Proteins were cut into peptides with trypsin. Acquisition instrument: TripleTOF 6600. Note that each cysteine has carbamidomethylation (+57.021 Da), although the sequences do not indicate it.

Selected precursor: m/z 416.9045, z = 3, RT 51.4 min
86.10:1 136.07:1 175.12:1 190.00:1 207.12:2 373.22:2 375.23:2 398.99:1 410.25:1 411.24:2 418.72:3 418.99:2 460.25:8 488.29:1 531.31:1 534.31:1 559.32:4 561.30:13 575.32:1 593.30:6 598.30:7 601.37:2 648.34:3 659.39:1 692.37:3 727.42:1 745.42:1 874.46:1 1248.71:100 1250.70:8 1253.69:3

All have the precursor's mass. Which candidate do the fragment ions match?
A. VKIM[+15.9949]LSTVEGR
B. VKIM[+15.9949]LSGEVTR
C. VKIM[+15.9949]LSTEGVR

It is B, VKIM[+15.9949]LSGEVTR. Number of matched b and y ions: 7 for A, 10 for B and 7 for C.

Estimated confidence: 0.99
Matched peaks: L/I immonium at 86.10 | y1 at 175.12 | b7^2 at 373.22 | y3 at 375.23 | b4 at 488.29 | y5 at 561.30 | y10^2 at 575.32 | b5 at 601.37 | y6 at 648.34 | b7-H2O at 727.42 | b7 at 745.42 | b8 at 874.46